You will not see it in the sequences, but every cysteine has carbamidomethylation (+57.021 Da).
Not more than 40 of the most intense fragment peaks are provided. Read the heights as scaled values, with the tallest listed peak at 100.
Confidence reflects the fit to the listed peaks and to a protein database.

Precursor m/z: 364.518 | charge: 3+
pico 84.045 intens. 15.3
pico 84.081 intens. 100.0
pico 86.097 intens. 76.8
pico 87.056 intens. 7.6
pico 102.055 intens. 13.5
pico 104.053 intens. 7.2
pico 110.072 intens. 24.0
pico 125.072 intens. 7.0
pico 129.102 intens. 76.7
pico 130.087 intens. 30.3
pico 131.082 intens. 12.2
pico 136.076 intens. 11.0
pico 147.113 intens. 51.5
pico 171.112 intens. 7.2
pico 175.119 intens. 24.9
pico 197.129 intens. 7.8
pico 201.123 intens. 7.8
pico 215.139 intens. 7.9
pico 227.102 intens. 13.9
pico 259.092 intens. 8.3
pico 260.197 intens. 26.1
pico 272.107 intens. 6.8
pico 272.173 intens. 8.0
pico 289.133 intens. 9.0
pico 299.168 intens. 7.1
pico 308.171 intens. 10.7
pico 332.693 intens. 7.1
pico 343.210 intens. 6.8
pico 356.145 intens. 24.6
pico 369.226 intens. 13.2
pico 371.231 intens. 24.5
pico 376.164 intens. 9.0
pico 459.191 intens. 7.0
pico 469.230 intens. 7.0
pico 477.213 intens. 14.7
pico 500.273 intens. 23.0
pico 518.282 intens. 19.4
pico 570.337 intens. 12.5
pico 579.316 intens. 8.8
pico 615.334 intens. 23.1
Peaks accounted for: 84.045 [immonium E-H2O]; 84.081 [immonium K-NH3]; 86.097 [immonium L/I]; 102.055 [immonium E]; 129.102 [y1-H2O]; 130.087 [y1-NH3]; 147.113 [y1]; 227.102 [internal PE]; 259.092 [internal EE]; 260.197 [y2]; 272.107 [b2-NH3]; 289.133 [b2]; 299.168 [y5-H2O(2+)]; 308.171 [y5(2+)]; 356.145 [internal PEE]; 371.231 [y3-H2O]; 376.164 [b3]; 469.230 [internal PEEI]; 477.213 [b4]; 500.273 [y4-H2O]; 518.282 [y4]; 615.334 [y5]
Call: KCSTPEEIK
Conf.: firm, 99%
PTMs: only the fixed ones
Formula: C45H78N12O17S
Theoretical neutral mass: 1090.5329 Da
Explained intensity: 76%
Bonds covered: 6 of 8
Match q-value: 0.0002
Precursor neutral mass: 1090.532 Da

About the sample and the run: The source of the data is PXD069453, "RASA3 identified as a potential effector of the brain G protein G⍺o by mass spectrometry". The sample is from Mus musculus. Recorded for this sample: material: whole brain lysate immunoprecipitate; treatment: anti-Gαo IP, GTPγS; dose: 100 µM nucleotide; extract: gel plug in-gel tryptic digest. Proteolysis was carried out with trypsin. The data come from Q Exactive Plus.